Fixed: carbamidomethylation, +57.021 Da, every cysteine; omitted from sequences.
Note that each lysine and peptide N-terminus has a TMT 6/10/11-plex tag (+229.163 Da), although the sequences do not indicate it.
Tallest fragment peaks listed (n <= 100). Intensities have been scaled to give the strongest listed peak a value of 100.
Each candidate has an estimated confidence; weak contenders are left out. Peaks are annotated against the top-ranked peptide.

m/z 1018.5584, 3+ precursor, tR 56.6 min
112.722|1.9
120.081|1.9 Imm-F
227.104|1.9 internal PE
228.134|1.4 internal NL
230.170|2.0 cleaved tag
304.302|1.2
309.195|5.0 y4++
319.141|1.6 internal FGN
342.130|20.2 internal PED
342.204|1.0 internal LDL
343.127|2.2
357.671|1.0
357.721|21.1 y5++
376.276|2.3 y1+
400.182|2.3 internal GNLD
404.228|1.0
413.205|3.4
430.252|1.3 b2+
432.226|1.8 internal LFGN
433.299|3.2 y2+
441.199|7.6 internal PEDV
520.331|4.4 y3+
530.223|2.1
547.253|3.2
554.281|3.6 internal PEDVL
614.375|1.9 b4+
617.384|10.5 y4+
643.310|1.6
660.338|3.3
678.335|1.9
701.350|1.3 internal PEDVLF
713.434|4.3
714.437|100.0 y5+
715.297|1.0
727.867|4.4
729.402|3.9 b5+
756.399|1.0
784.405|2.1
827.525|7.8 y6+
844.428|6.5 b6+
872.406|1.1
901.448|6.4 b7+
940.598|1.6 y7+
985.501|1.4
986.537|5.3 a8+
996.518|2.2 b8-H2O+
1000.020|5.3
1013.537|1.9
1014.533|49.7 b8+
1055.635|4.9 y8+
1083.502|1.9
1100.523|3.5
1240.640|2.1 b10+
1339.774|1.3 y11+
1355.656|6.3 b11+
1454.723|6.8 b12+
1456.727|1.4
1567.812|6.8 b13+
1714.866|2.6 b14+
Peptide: AEALDDGLPEDVLFGNLDLLPPSGK, 99%
Modifications: only the fixed ones; Formula: C132[13C]8H223N29[15N]2O44; Error: +5.2 ppm; Matched intensity: 86%; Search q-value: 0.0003; Precursor neutral mass: 3052.653 Da; Residues whose order the peaks leave open: A1-E2, A3-L4, P9-E10, G15-L17

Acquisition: Organism(s): Rattus norvegicus. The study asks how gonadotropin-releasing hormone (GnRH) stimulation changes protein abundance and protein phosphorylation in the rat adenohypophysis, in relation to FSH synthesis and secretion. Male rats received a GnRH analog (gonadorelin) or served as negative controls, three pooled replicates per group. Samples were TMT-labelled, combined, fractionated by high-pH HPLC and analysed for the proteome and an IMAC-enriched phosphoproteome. Recorded for this sample: material: adenohypophysis; multiplexed conditions: negative control and GnRH (gonadorelin) treated. The peptides result from digestion with trypsin. Acquired on Q Exactive HF with HCD.